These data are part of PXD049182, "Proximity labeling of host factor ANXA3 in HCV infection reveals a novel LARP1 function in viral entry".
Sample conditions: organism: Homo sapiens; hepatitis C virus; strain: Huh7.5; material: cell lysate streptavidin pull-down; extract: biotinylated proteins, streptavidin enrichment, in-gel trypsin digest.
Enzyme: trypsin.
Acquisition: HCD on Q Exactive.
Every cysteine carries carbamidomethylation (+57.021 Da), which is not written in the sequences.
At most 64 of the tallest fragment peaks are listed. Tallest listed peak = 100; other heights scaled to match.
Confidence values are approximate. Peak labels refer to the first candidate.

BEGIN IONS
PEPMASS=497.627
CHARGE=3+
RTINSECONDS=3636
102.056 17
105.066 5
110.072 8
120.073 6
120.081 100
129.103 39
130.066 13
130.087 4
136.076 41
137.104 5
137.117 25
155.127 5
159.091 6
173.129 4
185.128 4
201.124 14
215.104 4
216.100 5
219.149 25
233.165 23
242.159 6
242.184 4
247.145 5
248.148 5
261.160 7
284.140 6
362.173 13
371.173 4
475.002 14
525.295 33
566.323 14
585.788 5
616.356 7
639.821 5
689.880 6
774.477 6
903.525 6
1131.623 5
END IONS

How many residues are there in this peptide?
A total of 12 residues.

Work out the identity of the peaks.
y1 +K[Label:13C(6)15N(2)] = 155.127, y2 +S = 242.159, y4 +PW = 525.295, y6 +K[Label:13C(6)15N(2)]L = 774.477, y7 +E = 903.525, y9 +DI = 1131.623, y9++ = 566.323, b2 +IF = 261.160, y1-H2O = 137.117, b10-H2O++ = 616.356, a2 = 233.165, int. VD = 215.104, int. FV-CO = 219.149, int. FV = 247.145, int. PW = 284.140, int. FVD = 362.173, int. PWS = 371.173, immonium E = 102.056, immonium F = 120.081, immonium W = 159.091

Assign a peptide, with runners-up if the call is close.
{"IFVDIEK[Label:13C(6)15N(2)]LPWSK[Label:13C(6)15N(2)]": 0.99}

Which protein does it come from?
Glycogen phosphorylase, liver form (PYGL, P06737, Homo sapiens), residues 353 to 364.

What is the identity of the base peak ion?
m/z 120.081 is due to immonium F, that is, the immonium ion of phenylalanine.